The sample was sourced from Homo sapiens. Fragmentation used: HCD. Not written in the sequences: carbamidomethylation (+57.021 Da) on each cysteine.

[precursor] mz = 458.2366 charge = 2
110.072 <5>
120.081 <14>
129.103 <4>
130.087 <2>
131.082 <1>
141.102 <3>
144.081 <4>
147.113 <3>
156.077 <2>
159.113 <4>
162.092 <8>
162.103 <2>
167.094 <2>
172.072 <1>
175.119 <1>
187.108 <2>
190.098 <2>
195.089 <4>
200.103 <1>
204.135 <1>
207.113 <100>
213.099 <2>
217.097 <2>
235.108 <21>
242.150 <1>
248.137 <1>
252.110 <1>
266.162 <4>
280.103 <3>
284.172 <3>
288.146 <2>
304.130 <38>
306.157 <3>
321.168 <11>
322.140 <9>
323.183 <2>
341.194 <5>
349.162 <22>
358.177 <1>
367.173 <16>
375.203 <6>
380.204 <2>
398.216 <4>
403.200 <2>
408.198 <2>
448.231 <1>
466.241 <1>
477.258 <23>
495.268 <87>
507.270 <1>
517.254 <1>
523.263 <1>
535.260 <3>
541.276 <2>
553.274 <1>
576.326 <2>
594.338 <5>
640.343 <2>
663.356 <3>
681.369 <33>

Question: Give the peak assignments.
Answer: {"147.113": "y1 +K", "284.172": "y2 +H", "341.194": "y3 +G", "398.216": "y4 +G", "495.268": "y5 +P", "248.137": "y5++", "594.338": "y6 +V", "681.369": "y7 +S", "235.108": "b2 +SF", "322.140": "b3 +S", "129.103": "y1-H2O", "130.087": "y1-NH3", "266.162": "y2-H2O", "323.183": "y3-H2O", "380.204": "y4-H2O", "663.356": "y7-H2O", "217.097": "b2-H2O", "304.130": "b3-H2O", "403.200": "b4-H2O", "207.113": "a2", "159.113": "internal SV-CO", "167.094": "internal GH-CO", "187.108": "internal SV", "195.089": "internal GH", "252.110": "internal GGH", "349.162": "internal PGGH", "110.072": "imm. H", "120.081": "imm. F"}

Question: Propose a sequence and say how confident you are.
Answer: SFSVPGGHK
Estimated confidence: 0.99
Lower-ranked matches: none

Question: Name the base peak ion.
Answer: m/z 207.113 is identified as a2, representing the first 2 residues (SF), charge 1+, minus CO.

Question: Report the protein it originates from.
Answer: Guanylate-binding protein 6 (GBP6, Q6ZN66), residues 425 to 433.

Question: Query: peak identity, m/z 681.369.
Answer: Peak at m/z 681.369, assigned y7: the last 7 residues (SVPGGHK), charge 1+.